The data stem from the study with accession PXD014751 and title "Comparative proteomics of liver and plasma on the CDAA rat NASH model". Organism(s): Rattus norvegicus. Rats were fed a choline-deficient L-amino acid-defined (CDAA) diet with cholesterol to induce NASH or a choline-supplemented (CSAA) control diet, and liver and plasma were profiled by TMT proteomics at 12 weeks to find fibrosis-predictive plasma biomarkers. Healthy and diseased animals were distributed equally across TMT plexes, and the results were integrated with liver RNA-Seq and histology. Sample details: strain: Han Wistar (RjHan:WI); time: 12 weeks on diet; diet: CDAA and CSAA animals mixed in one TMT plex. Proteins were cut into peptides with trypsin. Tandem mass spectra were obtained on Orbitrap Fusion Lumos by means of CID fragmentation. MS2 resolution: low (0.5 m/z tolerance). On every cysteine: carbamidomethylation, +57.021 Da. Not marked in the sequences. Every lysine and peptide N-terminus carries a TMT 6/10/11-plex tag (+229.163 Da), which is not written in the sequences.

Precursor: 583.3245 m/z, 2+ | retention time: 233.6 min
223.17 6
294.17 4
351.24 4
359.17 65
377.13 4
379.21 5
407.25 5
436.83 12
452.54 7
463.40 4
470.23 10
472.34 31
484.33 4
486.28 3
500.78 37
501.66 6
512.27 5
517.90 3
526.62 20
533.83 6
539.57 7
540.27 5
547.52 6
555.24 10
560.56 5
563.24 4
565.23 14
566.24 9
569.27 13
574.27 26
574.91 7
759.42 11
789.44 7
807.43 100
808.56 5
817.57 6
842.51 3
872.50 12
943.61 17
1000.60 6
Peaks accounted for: y2 +GF 223.17, y3 +A 294.17, y4 +L 407.25, y8 789.44, b1 +F 377.13, b3 +GE 563.24, b5 +PV 759.42, b6 +L 872.50, b7 +A 943.61, b8 +G 1000.60, parent-H2O²⁺ 574.27
Shortlist: {"FGEPVLAGF": "very high"}
Chemical formula: C54[13C]4H85N10[15N]O14
Calculated mass: 1164.6382 Da
From protein: Phosphoribosylformylglycinamidine synthase (Pfas, D4AB17)
Protein positions: 396-404
Measured neutral mass: 1164.634 Da
Termini: one end was not made by the enzyme